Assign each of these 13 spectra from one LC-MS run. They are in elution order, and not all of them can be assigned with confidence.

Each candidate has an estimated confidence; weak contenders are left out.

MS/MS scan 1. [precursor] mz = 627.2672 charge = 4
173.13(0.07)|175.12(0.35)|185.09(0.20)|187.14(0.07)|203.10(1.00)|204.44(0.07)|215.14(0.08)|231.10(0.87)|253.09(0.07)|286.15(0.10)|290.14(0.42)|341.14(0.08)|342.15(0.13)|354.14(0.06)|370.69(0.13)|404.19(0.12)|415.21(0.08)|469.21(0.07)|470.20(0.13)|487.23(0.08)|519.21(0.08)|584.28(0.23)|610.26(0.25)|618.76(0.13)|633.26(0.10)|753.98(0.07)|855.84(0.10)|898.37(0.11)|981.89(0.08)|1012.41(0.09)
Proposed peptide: TEITVDHTEEDSHNHQNNN(+0.98)DR
ID confidence: 0.50
Other possibilities: TEITVDHTEEDSHNHQNN(+0.98)NDR [0.45]
The fragments leave the site open.
Annotated peaks (first sequence): {"175.12": "y1+", "187.14": "int(IT-CO)", "203.10": "a2+", "215.14": "int(IT)", "231.10": "b2+", "253.09": "int(DH)", "290.14": "y2+", "354.14": "int(DHT)", "519.21": "y4+", "618.76": "y10++", "633.26": "y5+", "855.84": "y14++", "898.37": "y7+", "981.89": "y16++", "1012.41": "y8+"}

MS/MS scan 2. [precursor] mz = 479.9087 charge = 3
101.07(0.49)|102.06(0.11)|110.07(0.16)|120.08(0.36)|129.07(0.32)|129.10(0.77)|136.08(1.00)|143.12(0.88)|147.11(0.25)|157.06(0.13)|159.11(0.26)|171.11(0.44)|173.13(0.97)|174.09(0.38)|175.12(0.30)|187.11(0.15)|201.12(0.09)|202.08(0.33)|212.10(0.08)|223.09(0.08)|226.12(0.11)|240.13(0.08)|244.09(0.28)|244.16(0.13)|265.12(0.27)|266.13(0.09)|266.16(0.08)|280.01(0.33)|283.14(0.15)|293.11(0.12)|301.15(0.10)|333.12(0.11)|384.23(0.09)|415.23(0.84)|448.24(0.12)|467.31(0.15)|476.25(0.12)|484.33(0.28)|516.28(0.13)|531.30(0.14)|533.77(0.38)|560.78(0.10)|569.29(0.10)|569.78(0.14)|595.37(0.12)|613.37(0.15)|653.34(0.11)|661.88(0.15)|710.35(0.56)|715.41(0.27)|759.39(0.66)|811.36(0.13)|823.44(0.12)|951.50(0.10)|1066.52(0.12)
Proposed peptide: NSVAN(+0.98)GALGHANSPK
ID confidence: 0.90
Other possibilities: none close
Intensity explained: 30%
Annotated peaks: {"110.07": "imm. H", "129.10": "y1-H2O+", "147.11": "y1+", "174.09": "a2+", "202.08": "b2+", "244.09": "int(AN(+0.98)G)", "244.16": "y2+", "266.13": "int(GHA)", "283.14": "b3-H2O+", "301.15": "b3+", "476.25": "y10++", "516.28": "y5+", "533.77": "y11++", "569.29": "y12++", "653.34": "y6+", "710.35": "y7+", "823.44": "y8+", "951.50": "y10+", "1066.52": "y11+"}

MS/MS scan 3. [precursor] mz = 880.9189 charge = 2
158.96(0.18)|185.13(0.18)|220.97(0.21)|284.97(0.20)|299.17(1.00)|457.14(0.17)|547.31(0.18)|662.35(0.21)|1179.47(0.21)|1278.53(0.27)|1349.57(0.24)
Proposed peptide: IANIAVDGDDDN(+0.98)GTNKK
ID confidence: 0.85
Other possibilities: none close
Intensity explained: 75%
Annotated peaks: {"185.13": "b2+", "299.17": "b3+", "547.31": "y5+", "662.35": "y6+", "1179.47": "y11+", "1278.53": "y12+", "1349.57": "y13+"}

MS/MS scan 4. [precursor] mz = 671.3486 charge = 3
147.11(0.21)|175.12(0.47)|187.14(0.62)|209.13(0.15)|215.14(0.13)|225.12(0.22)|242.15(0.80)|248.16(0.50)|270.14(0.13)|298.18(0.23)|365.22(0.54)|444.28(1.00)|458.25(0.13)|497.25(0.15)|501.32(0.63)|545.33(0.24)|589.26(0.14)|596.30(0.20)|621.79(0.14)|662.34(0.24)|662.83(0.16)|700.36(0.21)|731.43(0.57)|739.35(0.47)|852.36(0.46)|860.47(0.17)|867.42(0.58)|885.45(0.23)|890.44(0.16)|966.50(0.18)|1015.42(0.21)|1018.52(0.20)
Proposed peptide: LQEELHKDASESVTPVTK with an M+1 precursor
ID confidence: 0.90
Other possibilities: none close
Intensity explained: 43%
Annotated peaks: {"147.11": "y1+", "225.12": "b2-NH3+", "242.15": "b2+", "248.16": "y2+", "298.18": "int(VTP)", "444.28": "y4+", "497.25": "b8++", "545.33": "y5+", "731.43": "y7+", "860.47": "y8+", "885.45": "y16++", "1018.52": "y10+"}

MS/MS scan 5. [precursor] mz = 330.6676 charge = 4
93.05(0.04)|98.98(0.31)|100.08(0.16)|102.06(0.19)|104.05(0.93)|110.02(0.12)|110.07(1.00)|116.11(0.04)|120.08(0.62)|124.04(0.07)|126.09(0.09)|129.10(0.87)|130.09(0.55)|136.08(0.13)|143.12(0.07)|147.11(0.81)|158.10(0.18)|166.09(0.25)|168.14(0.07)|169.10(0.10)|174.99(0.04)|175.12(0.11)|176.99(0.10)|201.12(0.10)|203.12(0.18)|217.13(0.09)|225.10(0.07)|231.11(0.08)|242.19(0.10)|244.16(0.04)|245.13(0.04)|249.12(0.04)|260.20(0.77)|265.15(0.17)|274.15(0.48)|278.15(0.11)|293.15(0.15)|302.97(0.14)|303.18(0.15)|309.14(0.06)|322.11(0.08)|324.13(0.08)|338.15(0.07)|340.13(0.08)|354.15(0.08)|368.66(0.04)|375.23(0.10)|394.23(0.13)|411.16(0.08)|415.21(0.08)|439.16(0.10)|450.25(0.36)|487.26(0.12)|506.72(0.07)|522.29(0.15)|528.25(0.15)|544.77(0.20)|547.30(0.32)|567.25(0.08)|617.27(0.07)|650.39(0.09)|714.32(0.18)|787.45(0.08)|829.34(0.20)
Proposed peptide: MVDGEHKFDLK with an M+1 precursor
ID confidence: 0.99
Other possibilities: none close
Intensity explained: 58%
Annotated peaks: {"102.06": "imm. E", "104.05": "imm. M", "110.07": "imm. H", "120.08": "imm. F", "129.10": "y1-H2O+", "130.09": "y1-NH3+", "147.11": "y1+", "203.12": "a2+", "231.11": "b2+", "242.19": "y2-H2O+", "260.20": "y2+", "324.13": "int(GEH)", "375.23": "y3+", "394.23": "y6++", "439.16": "int(DGEH)", "487.26": "y8++", "522.29": "y4+", "528.25": "int(HKFD)", "544.77": "y9++", "650.39": "y5+", "787.45": "y6+"}

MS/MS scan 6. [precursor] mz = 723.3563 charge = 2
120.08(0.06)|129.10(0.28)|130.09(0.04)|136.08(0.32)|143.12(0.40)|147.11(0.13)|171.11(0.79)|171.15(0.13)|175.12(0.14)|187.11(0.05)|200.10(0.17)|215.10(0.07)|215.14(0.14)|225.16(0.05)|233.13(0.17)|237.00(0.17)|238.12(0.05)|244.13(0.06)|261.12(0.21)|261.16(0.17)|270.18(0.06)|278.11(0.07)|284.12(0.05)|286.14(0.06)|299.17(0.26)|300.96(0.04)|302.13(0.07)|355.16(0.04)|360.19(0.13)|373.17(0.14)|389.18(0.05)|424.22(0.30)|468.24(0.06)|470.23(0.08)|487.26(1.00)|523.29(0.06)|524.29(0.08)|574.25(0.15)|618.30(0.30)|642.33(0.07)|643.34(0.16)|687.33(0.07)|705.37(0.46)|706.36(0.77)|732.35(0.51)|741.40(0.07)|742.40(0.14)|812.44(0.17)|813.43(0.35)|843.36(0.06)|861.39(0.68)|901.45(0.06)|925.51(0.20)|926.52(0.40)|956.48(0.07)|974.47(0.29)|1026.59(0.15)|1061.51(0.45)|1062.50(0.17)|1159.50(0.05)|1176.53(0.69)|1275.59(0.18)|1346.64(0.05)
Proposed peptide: VAVN(+0.98)SLENMPSQR
ID confidence: 0.98
Other possibilities: none close
Intensity explained: 47%
Annotated peaks: {"143.12": "a2+", "171.11": "b2+", "175.12": "y1+", "187.11": "int(VN(+0.98)-CO)", "215.10": "int(VN(+0.98))", "270.18": "b3+", "284.12": "int(VN(+0.98)S-H2O)", "286.14": "int(AVN(+0.98))", "302.13": "int(VN(+0.98)S)", "373.17": "int(AVN(+0.98)S)", "470.23": "y4-NH3+", "487.26": "y4+", "618.30": "y5+", "732.35": "y6+", "861.39": "y7+", "974.47": "y8+", "1061.51": "y9+", "1159.50": "y10-NH3+", "1176.53": "y10+", "1275.59": "y11+", "1346.64": "y12+"}

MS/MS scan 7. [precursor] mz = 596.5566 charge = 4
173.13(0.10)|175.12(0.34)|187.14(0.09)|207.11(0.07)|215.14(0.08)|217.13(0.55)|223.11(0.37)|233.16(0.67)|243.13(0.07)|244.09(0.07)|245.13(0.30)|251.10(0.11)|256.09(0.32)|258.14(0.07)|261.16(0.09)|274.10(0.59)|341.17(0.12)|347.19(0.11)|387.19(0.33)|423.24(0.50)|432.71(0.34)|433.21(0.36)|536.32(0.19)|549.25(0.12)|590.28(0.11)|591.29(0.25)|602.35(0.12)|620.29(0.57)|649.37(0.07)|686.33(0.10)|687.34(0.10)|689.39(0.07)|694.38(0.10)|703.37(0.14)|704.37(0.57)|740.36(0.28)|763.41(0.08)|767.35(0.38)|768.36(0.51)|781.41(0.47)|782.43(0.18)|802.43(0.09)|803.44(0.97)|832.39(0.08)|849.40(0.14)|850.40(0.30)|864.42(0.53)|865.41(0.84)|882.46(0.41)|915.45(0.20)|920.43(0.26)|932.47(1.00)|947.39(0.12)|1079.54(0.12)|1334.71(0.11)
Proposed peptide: ASYSSSLSHKPQNITSGTITFR with an M+1 precursor
ID confidence: 0.90
Other possibilities: none close
Intensity explained: 19%
Annotated peaks: {"175.12": "y1+", "423.24": "y3+", "536.32": "y4+", "694.38": "y6+", "763.41": "y7-H2O+", "781.41": "y7+", "864.42": "b17-H2O++", "882.46": "y8+", "915.45": "b18-NH3++", "1334.71": "y12+"}

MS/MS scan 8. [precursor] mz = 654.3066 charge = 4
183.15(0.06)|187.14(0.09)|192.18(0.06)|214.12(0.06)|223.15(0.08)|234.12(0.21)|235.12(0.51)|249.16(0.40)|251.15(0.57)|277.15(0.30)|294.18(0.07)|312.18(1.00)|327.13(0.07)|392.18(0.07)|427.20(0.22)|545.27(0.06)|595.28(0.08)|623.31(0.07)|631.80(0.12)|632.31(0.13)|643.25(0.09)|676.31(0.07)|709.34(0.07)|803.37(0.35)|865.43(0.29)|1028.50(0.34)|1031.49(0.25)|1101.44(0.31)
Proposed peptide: LHSEIEHFENDPHYSGDQLAFK with an M+1 precursor
ID confidence: 0.90
Other possibilities: none close
Intensity explained: 35%
Annotated peaks: {"223.15": "a2+", "251.15": "b2+", "277.15": "y2-NH3+", "294.18": "y2+", "327.13": "int(NDP)", "623.31": "y11-NH3++", "631.80": "y11++", "632.31": "y11++ isotope", "709.34": "b6+", "865.43": "y8+", "1028.50": "y9+"}

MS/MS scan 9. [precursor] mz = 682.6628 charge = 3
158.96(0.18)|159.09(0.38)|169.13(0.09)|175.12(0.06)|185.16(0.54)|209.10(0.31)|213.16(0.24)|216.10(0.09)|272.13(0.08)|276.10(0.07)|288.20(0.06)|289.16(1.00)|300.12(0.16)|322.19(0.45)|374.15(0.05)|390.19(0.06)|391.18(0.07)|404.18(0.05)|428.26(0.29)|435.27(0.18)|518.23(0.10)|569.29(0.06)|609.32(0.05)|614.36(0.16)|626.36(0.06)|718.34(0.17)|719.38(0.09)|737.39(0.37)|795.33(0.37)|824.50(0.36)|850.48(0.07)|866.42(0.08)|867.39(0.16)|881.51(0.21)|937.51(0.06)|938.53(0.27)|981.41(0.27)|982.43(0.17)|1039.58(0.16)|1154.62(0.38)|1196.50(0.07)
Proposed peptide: AHLISSQLSQWNYNN(+0.98)NR
ID confidence: 0.98
Other possibilities: none close
Intensity explained: 50%
Annotated peaks: {"159.09": "imm. W", "175.12": "y1+", "209.10": "b2+", "216.10": "int(SQ)", "272.13": "y2-NH3+", "289.16": "y2+", "322.19": "b3+", "404.18": "y3+", "435.27": "b4+", "518.23": "y4+", "609.32": "b6+", "719.38": "b7-H2O+", "737.39": "b7+", "795.33": "y6+", "850.48": "b8+", "937.51": "b9+", "981.41": "y7+", "1196.50": "y9+"}

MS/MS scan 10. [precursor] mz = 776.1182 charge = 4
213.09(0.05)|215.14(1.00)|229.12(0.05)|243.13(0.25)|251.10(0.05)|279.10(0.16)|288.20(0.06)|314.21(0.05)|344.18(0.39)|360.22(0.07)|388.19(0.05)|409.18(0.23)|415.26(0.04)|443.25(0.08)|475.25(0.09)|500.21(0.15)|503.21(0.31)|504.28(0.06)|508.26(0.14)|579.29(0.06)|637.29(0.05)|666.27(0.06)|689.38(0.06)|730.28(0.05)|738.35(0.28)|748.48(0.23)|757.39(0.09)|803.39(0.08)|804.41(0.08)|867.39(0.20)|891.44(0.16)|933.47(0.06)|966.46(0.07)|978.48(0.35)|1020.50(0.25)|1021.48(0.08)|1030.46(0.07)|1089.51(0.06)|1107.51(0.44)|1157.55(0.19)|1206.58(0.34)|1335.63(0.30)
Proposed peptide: EIISGTSETHSSNNPFEIHSSNIDSELR with an M+1 precursor
ID confidence: 0.85
Other possibilities: none close
Intensity explained: 31%
Annotated peaks: {"215.14": "a2+", "243.13": "b2+", "288.20": "y2+", "314.21": "int(IIS)", "415.26": "a4+", "443.25": "b4+", "504.28": "y4+", "579.29": "y10++", "933.47": "y8+", "1020.50": "y9+", "1157.55": "y10+"}

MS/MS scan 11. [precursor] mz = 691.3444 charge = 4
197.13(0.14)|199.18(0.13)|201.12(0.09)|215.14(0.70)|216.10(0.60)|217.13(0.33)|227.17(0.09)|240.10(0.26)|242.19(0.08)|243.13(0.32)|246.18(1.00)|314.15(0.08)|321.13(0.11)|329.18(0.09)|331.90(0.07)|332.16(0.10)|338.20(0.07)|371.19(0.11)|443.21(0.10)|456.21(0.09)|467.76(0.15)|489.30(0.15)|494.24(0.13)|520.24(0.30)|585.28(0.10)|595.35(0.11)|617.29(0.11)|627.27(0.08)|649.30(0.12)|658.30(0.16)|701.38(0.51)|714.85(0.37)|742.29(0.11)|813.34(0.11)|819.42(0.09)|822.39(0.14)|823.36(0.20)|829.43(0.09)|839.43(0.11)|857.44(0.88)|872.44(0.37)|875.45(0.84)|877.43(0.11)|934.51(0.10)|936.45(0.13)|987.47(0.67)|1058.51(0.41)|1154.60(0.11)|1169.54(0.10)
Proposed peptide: EILKEFDPFSQLEQAN(+0.98)GNPDKDVK
ID confidence: 0.90
Other possibilities: none close
Intensity explained: 77%
Annotated peaks: {"199.18": "int(IL-CO)", "215.14": "a2+", "216.10": "int(SQ)", "227.17": "int(IL)", "242.19": "int(LK)", "243.13": "b2+", "246.18": "y2+", "314.15": "int(PFS-H2O)", "329.18": "int(SQL)", "332.16": "int(PFS)", "338.20": "b3-H2O+", "371.19": "int(QLE)", "456.21": "int(PDKD)", "489.30": "y4+", "494.24": "y9++", "520.24": "int(KEFD)", "585.28": "y11-NH3++", "595.35": "b5-H2O+", "649.30": "y12-H2O++", "658.30": "y12++", "701.38": "y6+", "714.85": "y13++", "822.39": "y15++", "857.44": "b7-H2O+", "872.44": "y8+", "875.45": "b7+", "987.47": "y9+", "1058.51": "y10+", "1169.54": "y11-NH3+"}

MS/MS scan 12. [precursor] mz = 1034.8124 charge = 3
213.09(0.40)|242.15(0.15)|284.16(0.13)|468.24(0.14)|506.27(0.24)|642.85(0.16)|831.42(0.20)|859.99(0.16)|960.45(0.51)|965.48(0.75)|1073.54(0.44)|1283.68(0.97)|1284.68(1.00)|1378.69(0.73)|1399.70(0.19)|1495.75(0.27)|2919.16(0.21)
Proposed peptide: TSLQGGNEDATTSDDNPDPLLESYLSSFK with an M+1 precursor
ID confidence: 0.55
Other possibilities: none close
Annotated peaks: {"213.09": "int(PD)", "242.15": "int(LQ)", "284.16": "b3-H2O+", "468.24": "y4+", "831.42": "y7+", "960.45": "y8+", "1073.54": "y9+", "1283.68": "y11+", "1284.68": "y11+ isotope", "1495.75": "y13+"}

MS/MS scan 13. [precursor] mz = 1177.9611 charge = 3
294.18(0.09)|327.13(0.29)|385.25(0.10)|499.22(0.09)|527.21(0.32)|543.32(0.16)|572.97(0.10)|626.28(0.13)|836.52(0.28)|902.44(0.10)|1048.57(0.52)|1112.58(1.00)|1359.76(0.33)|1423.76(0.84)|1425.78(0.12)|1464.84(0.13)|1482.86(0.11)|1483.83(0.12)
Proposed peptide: LPLGLTIQPFSTLTPN(+0.98)DAEVPTIPLPM(+15.99)DGTPLR
ID confidence: 0.40
Other possibilities: LPLGLTIQPFSTLTPNDAEVPTIPLPM(+15.99)DGTPLR with an M+1 precursor [0.15]
Either deamidation, or the instrument picked a heavier isotope.
Annotated peaks (first sequence): {"385.25": "y3+", "543.32": "y5+", "836.52": "b8+", "902.44": "y8+", "1112.58": "y10+", "1359.76": "y13-CH4SO+", "1423.76": "y13+", "1464.84": "b14-H2O+", "1482.86": "b14+"}

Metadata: Species of origin: Saccharomyces cerevisiae. Recorded for this sample: material: whole cell lysate, affinity pulldown eluate; medium: YPD; time: mid-exponential phase. The protein sample was treated with trypsin for digestion. The mass spectrometer was Q Exactive.